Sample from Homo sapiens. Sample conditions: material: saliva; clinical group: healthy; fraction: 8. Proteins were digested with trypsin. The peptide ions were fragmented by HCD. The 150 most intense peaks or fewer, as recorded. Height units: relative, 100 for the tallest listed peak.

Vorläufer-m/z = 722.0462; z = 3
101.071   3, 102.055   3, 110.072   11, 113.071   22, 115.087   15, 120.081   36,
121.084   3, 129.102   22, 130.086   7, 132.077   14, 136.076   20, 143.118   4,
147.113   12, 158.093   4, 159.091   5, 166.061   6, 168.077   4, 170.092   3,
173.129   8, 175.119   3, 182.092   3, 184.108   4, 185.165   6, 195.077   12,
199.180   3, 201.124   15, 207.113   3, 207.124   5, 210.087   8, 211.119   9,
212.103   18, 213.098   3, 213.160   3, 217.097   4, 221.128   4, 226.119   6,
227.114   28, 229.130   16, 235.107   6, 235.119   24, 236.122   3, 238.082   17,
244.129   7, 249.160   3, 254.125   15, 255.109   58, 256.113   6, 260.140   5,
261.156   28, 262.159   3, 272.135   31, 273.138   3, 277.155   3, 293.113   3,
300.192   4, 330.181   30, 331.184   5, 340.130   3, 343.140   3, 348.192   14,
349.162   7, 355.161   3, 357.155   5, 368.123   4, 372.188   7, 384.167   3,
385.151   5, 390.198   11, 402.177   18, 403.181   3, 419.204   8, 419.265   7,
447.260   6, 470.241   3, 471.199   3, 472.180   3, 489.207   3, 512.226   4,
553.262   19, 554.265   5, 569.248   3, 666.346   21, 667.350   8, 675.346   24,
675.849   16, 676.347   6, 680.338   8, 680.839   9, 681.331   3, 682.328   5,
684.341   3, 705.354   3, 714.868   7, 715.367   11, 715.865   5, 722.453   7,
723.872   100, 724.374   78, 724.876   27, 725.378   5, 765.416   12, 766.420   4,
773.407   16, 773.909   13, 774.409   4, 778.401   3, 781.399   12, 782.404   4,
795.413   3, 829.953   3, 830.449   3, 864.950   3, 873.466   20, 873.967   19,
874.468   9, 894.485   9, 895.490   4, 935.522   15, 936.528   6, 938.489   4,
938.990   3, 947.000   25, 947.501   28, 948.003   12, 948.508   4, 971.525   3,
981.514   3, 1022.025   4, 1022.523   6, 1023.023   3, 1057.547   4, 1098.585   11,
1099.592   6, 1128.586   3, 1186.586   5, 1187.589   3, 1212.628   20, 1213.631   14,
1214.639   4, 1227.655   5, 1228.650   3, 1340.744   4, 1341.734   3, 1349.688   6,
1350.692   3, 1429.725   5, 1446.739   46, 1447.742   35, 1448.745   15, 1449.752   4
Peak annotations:
m/z 147.113: y1
m/z 261.156: y2
m/z 390.198: y3
m/z 553.262: y4
m/z 666.346: y5
m/z 765.416: y6
m/z 935.522: y8
m/z 1098.585: y9
m/z 1212.628: y10
m/z 1349.688: y11
m/z 675.346: y11^2
m/z 1446.739: y12
m/z 723.872: y12^2
m/z 773.407: y13^2
m/z 829.953: y14^2
m/z 873.466: y15^2
m/z 947.000: y16^2
m/z 272.135: b2
m/z 419.204: b3
m/z 129.102: y1-H2O
m/z 130.086: y1-NH3
m/z 244.129: y2-NH3
m/z 372.188: y3-H2O
m/z 1429.725: y12-NH3
m/z 714.868: y12-H2O^2
m/z 715.367: y12-NH3^2
m/z 864.950: y15-NH3^2
m/z 938.489: y16-NH3^2
m/z 254.125: b2-H2O
m/z 255.109: b2-NH3
m/z 402.177: b3-NH3
m/z 489.207: b4-NH3
m/z 173.129: int(SL-CO)
m/z 185.165: int(LV-CO)
m/z 201.124: int(SL)
m/z 207.113: int(FS-CO)
m/z 207.124: int(PH-CO)
m/z 213.160: int(LV)
m/z 217.097: int(FS-H2O)
m/z 235.107: int(FS)
m/z 235.119: int(PH)
m/z 249.160: int(LY-CO)
m/z 277.155: int(LY)
m/z 293.113: int(YE)
m/z 300.192: int(SLV)
m/z 330.181: int(FSL-H2O)
m/z 348.192: int(FSL)
m/z 349.162: int(PHN)
m/z 447.260: int(FSLV)
m/z 512.226: int(PHNY)
m/z 569.248: int(PHNYG)
m/z 682.328: int(PHNYGL)
m/z 102.055: imm. E
m/z 110.072: imm. H
m/z 120.081: imm. F
m/z 136.076: imm. Y
m/z 121.084: imm. F iso1
m/z 236.122: int(PH) iso1
m/z 256.113: b2-NH3 iso1
m/z 262.159: y2 iso1
m/z 273.138: b2 iso1
m/z 331.184: int(FSL-H2O) iso1
m/z 403.181: b3-NH3 iso1
m/z 554.265: y4 iso1
m/z 667.350: y5 iso1
m/z 675.849: y11^2 iso1
m/z 676.347: y11^2 iso2
m/z 715.865: y12-NH3^2 iso1
m/z 724.374: y12^2 iso1
m/z 724.876: y12^2 iso2
m/z 725.378: y12^2 iso3
m/z 766.420: y6 iso1
m/z 773.909: y13^2 iso1
m/z 774.409: y13^2 iso2
m/z 830.449: y14^2 iso1
m/z 873.967: y15^2 iso1
m/z 874.468: y15^2 iso2
m/z 936.528: y8 iso1
m/z 938.990: y16-NH3^2 iso1
m/z 947.501: y16^2 iso1
m/z 948.003: y16^2 iso2
m/z 948.508: y16^2 iso3
m/z 1099.592: y9 iso1
m/z 1213.631: y10 iso1
m/z 1214.639: y10 iso2
m/z 1350.692: y11 iso1
m/z 1447.742: y12 iso1
m/z 1448.745: y12 iso2
m/z 1449.752: y12 iso3
Leading candidate: NR(cit)FSLVPHNYGLVLYENK
Estimated probability: 0.99
Chemical formula: C100H150N26O28 | Matched intensity: 76% | Source protein: Protein Niban 2 (NIBAN2, Q96TA1) | Protein positions: 87-104 | Measured neutral mass: 2163.117 Da | Order taken from the database: N1-R2, G11-L12